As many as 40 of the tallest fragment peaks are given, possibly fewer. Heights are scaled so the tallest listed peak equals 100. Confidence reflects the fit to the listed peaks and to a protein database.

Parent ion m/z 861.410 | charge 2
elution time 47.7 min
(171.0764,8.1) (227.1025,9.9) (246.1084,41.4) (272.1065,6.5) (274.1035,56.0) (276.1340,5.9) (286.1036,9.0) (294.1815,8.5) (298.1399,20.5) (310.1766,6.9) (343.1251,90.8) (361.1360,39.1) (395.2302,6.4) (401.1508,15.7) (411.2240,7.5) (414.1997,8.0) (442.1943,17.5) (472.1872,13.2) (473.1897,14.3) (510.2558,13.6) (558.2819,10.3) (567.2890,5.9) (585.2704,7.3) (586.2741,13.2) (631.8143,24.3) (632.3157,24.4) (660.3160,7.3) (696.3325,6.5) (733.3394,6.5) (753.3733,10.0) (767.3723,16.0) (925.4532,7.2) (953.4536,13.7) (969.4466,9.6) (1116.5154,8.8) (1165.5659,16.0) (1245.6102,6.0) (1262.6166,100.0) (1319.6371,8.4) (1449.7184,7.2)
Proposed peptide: [Carbamidomethyl]-SESVPPVTDWAWYK
Est. probability: 50%
Competing matches: SE[Carbamidomethyl]SVPPVTDWAWYK (25%); other (25%)
Neutral mass: 1720.805 Da
Assigned peaks for the first candidate:
310.18	y2
567.29	y4
1165.57	y9
1262.62	y10
631.81	y10++
274.10	b2
361.14	b3
753.37	b7
969.45	b9
1245.61	y10-NH3
343.13	b3-H2O
442.19	b4-H2O
246.11	a2
294.18	int VPP
395.23	int PPVT
510.26	int PPVTD
696.33	int PPVTDW
632.32	y10++ isotope

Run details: This one is from Homo sapiens. Enzyme: trypsin. Instrument used: Orbitrap Fusion Lumos. Fragmentation used: HCD.